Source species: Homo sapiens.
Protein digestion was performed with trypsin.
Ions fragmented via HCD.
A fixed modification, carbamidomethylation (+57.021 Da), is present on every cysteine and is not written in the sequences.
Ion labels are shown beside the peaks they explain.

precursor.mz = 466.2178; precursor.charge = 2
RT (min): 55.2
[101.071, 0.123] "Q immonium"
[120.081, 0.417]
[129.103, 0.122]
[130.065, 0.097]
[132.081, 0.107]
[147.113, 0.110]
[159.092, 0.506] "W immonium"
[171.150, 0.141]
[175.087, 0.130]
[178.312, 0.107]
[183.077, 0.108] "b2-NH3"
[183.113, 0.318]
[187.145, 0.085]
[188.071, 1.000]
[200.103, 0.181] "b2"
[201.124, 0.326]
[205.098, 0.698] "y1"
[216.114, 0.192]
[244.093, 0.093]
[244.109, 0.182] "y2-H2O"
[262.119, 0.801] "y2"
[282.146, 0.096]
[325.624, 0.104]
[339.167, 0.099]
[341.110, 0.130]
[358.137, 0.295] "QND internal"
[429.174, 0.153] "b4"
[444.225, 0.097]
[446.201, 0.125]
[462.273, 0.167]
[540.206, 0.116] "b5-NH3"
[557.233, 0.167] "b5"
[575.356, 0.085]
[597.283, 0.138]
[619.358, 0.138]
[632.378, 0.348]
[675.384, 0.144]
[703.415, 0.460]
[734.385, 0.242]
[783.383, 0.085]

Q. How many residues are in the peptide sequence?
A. Number of residues: 8.

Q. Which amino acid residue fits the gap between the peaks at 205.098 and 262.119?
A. With a residue mass of 57.021, glycine (G) matches the gap of 57.021.

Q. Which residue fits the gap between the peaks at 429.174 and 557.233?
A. The step is 128.059; glutamine (Q) has residue mass 128.059 and matches it.

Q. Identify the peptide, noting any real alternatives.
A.
- AQNDQLGW [very strong, 99%]

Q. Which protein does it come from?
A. Hyaluronidase-1 (HYAL1, Q12794), residues 227 to 234.